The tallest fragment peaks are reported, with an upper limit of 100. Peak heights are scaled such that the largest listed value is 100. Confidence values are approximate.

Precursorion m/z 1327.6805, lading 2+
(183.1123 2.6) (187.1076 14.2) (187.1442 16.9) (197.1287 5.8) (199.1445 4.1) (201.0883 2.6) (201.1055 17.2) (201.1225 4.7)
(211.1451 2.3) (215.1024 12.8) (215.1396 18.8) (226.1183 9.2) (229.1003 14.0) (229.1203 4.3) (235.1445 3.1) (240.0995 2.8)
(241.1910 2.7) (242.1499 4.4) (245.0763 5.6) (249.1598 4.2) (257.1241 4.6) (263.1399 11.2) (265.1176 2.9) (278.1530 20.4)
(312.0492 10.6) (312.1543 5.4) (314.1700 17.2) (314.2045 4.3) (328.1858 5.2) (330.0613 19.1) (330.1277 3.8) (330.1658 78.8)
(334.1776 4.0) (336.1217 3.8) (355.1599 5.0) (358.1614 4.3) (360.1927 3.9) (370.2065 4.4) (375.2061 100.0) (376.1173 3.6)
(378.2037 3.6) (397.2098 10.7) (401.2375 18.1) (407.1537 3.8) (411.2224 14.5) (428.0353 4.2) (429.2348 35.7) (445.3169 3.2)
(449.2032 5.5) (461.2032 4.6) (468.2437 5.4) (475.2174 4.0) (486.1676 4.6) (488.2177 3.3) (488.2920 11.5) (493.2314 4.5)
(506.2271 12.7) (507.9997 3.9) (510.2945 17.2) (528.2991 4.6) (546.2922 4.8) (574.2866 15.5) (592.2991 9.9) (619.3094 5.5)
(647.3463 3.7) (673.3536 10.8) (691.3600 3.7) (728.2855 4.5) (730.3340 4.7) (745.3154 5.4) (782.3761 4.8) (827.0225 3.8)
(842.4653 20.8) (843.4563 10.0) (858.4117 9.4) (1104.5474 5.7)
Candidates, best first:
1) TLDVVYIGDYAVIQQMDELIPMK (highly likely)
PTMs: none | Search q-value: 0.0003 | Measured neutral mass: 2653.346 Da
Ion assignments:
mz,ion
187.1076,DV-CO internal
187.1442,a2
197.1287,b2-H2O
199.1445,VV internal
201.1055,PM-CO internal
201.1225,LD-CO internal
211.1451,IP internal
215.1024,DV internal
215.1396,b2
229.1003,PM internal
229.1203,LD internal
235.1445,VY-CO internal
242.1499,IQ internal
245.0763,DE internal
257.1241,QQ internal
263.1399,VY internal
278.1530,y2
312.1543,b3-H2O
314.1700,DVV internal
328.1858,LDV internal
330.1658,b3
334.1776,YIG internal
336.1217,GDY internal
358.1614,DEL internal
370.2065,IQQ internal
375.2061,y3
376.1173,MDE internal
401.2375,a4
407.1537,GDYA internal
411.2224,b4-H2O
429.2348,b4
449.2032,YIGD internal
488.2920,y4
510.2945,b5-H2O
528.2991,b5
673.3536,y11++
691.3600,b6
843.4563,b8-H2O
1104.5474,y9

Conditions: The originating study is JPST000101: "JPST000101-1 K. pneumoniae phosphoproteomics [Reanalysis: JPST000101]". The biological source of the sample is Klebsiella pneumoniae. Sample details: extract: phosphopeptide enrichment. Digestion of the proteins employed trypsin. Run on TripleTOF 5600.